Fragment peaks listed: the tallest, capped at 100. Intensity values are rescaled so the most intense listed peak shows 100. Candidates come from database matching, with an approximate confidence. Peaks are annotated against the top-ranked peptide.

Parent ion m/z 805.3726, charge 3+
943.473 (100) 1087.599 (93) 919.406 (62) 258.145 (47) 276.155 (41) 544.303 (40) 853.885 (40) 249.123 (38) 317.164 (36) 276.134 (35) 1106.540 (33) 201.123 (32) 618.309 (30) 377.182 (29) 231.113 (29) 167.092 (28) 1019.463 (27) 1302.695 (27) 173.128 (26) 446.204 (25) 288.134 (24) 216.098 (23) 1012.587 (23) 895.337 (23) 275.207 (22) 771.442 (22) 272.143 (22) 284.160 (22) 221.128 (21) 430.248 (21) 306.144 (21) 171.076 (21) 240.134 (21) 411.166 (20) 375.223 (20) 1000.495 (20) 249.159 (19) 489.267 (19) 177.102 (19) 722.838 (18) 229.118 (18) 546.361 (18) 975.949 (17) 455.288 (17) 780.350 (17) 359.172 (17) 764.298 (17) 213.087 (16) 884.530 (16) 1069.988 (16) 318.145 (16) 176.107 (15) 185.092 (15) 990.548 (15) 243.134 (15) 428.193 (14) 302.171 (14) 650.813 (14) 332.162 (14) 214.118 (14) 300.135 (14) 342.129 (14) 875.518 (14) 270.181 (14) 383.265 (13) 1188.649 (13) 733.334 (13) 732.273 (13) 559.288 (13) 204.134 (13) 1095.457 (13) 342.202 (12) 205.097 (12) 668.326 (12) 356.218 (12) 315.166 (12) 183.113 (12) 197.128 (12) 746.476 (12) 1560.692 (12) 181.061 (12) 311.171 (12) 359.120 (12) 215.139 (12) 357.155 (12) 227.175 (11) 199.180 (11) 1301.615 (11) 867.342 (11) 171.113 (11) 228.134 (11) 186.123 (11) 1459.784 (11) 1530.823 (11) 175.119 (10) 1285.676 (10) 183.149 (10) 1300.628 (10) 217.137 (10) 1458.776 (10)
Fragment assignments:
276.155: y2 +EK
375.223: y3 +V
489.267: y4 +N
618.309: y5 +E
733.334: y6 +D
943.473: y8 +PI
1106.540: y9 +Y
650.813: y10^2 +H(+57.02)
722.838: y12^2 +GS
780.350: y13^2 +D
853.885: y14^2 +F
919.406: y15^2 +M
975.949: y16^2 +I
1019.463: y17^2 +S
276.134: b3 +AGF
377.182: b4 +T
258.145: y2-H2O
359.172: b4-H2O
446.204: b5-H2O
559.288: b6-H2O
284.160: internal TSI-H2O
288.134: internal GFT-H2O
302.171: internal TSI
306.144: internal GFT
332.162: internal SIM
359.120: internal DEN
668.326: internal PIDENV
Candidate peptides:
* AGFTSIMFDGSH(+57.02)YPIDENVEK, 0.90
Molecular formula: C107H156N26O36S
Theoretical neutral mass: 2413.0896 Da
Precursor mass error: +2.6 ppm
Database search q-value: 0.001
Protein match: Fructose-1,6-bisphosphate aldolase, class II (fba, C7G5D8)
Position in protein: 97-117

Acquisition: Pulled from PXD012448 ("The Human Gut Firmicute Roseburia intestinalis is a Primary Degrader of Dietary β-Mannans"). Sample: Roseburia intestinalis L1-82. Conditions of this sample: strain: L1-82; genome: PRJNA30005; medium: YCFA with 0.5% glucose; time: mid-exponential phase. Proteins were digested with trypsin. MS2 spectra: HCD, acquired on Q Exactive.